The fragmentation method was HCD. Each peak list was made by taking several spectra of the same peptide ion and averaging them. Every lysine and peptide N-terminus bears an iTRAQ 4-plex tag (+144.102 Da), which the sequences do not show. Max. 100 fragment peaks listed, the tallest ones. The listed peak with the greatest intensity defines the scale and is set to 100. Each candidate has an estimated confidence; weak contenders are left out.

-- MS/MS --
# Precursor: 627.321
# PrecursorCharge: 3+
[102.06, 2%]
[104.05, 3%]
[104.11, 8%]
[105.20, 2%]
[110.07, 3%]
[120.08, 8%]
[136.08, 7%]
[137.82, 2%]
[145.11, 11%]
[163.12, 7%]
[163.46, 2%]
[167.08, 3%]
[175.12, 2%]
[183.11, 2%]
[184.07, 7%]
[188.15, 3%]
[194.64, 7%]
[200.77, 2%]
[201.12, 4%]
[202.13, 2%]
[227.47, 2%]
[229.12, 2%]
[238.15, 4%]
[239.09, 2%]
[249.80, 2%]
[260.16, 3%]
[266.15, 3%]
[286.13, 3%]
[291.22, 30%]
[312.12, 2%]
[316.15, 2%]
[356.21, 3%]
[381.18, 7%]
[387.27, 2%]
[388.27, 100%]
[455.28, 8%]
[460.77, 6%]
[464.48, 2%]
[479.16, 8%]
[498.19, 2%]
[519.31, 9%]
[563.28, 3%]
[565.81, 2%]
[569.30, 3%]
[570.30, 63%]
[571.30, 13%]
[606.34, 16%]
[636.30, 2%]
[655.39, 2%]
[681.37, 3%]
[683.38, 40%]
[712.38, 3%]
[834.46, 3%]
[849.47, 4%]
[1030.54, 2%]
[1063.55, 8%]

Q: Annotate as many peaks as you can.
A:
| m/z | ion |
|---|---|
| 291.22 | y1 |
| 388.27 | y2 |
| 194.64 | y2++ |
| 519.31 | y3 |
| 260.16 | y3++ |
| 606.34 | y4 |
| 834.46 | y6 |
| 202.13 | b1 |
| 356.21 | b3 |
| 455.28 | b4 |
| 570.30 | b5 |
| 683.38 | b6 |
| 849.47 | b8-H3PO4 |
| 1063.55 | b10-H3PO4 |
| 655.39 | a6 |
| 183.11 | internal-LS-H2O |
| 201.12 | internal-LS |
| 229.12 | internal-DL |
| 316.15 | internal-DLS |
| 479.16 | internal-PS(ph)VD |
| 104.05 | imm. M |
| 145.11 | intact tag |
| 571.30 | b5 isotope |

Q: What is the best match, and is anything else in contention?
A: GPGVDLPS(ph)VDLSMPK
Posterior probability: 99%
Not ruled out: -

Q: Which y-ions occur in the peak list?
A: y1, y2, y3, y4 and y6.

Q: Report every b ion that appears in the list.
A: b1, b3, b4, b5 and b6.

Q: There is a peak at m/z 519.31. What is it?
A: m/z 519.31 is due to y3, that is, the last 3 residues (MPK), charge 1+.